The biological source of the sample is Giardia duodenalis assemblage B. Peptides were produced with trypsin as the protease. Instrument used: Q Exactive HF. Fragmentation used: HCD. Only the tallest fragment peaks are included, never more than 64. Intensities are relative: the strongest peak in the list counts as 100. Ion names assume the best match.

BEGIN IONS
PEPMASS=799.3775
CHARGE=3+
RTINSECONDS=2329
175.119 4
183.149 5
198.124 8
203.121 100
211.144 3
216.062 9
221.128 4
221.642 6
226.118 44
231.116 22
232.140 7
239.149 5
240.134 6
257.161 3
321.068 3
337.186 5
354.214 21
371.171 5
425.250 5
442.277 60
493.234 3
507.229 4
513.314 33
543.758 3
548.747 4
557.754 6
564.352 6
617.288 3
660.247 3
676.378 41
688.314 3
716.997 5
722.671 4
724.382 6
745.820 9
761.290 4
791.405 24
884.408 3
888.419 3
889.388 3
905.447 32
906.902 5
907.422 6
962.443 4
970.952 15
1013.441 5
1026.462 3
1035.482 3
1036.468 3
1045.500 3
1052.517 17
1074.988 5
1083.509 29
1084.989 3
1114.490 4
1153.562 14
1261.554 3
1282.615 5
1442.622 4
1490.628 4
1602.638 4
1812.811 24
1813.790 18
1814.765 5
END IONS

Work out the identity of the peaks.
175.119 (y1); 232.140 (y2); 442.277 (y4); 221.642 (y4^2+); 513.314 (y5); 257.161 (y5^2+); 676.378 (y6); 791.405 (y7); 905.447 (y8); 1052.517 (y9); 1153.562 (y10); 1282.615 (y11); 1812.811 (y15); 906.902 (y15^2+); 970.952 (y16^2+); 1083.509 (y18^2+); 722.671 (y18^3+); 231.116 (b2); 1026.462 (b17^2+); 425.250 (y4-17); 888.419 (y8-17); 1035.482 (y9-17); 962.443 (y16-17^2+); 1074.988 (y18-17^2+); 203.121 (a2); 183.149 (internal PL-28); 198.124 (internal PQ-28); 211.144 (internal PL); 226.118 (internal PQ); 321.068 (internal C[Carbamidomethyl]C[Carbamidomethyl]); 354.214 (internal PQK); 371.171 (internal PLC[Carbamidomethyl]); 564.352 (internal PQKPL); 660.247 (internal PLC[Carbamidomethyl]C[Carbamidomethyl]E); 724.382 (internal PQKPLC[Carbamidomethyl]); 761.290 (internal PLC[Carbamidomethyl]C[Carbamidomethyl]ET)

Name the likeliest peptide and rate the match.
MVPQKPLC[Carbamidomethyl]C[Carbamidomethyl]ETFNDYAPLGR
Est. probability: 0.99